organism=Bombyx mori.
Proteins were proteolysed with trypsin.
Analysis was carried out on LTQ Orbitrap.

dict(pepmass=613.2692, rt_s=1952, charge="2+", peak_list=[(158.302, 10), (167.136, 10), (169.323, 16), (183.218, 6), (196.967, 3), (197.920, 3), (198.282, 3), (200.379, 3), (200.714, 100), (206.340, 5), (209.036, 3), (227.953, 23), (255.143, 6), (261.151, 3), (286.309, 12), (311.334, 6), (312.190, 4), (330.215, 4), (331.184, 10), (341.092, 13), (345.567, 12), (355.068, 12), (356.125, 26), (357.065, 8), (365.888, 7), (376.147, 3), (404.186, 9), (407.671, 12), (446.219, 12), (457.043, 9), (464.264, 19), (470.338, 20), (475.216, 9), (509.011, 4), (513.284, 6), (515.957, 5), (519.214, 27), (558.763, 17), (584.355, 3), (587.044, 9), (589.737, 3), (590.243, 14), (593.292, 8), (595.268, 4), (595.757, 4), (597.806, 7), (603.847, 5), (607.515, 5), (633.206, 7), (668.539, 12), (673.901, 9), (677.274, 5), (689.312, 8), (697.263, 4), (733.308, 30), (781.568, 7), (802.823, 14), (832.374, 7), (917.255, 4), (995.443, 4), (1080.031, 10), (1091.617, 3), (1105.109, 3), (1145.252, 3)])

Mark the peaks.
mz,ion
404.186,y4
519.214,y5 +D
733.308,y7 +N[+0.9840]V
832.374,y8 +V
995.443,y9 +Y
376.147,b3-H2O
475.216,b4-H2O
590.243,b5-H2O
689.312,b6-H2O

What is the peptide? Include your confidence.
ETYVN[+0.9840]VDGGN[+0.9840]R, probability 98%